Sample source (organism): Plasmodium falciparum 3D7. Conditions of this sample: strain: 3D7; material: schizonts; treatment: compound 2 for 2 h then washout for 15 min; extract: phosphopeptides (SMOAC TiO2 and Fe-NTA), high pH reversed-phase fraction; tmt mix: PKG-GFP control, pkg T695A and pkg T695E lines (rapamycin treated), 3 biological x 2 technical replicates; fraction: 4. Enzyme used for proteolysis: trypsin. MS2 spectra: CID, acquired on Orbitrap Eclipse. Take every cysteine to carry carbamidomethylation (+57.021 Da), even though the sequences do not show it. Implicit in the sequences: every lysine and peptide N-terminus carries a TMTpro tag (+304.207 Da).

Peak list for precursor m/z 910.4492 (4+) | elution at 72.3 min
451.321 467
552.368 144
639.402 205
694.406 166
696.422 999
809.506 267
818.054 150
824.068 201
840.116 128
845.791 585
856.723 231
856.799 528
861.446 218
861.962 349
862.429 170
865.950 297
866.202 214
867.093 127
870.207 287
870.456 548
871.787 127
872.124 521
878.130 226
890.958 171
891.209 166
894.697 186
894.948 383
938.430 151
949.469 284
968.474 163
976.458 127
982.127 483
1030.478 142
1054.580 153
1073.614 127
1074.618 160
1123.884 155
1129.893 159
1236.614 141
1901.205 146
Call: RDGS(+79.97)VEM(+15.99)NNEIEKEDDTYLGSTK
Match confidence: 0.60
Also possible: RDGSVEM(+15.99)NNEIEKEDDT(+79.97)YLGSTK, probability 0.25; RDGSVEM(+15.99)NNEIEKEDDTY(+79.97)LGSTK, probability 0.05
Protein: Uncharacterized protein (PF3D7_0504800, C0H4C4)
Position in protein: 3530-3552
Protein's organism: Plasmodium falciparum
Precursor neutral mass: 3637.768 Da
Interpreted peaks (best match): y(4) = 696.422, y(1) = 451.321, y(5) = 809.506, y(3) = 639.402, y(7) isotope = 1074.618, y(2) = 552.368, y(7) = 1073.614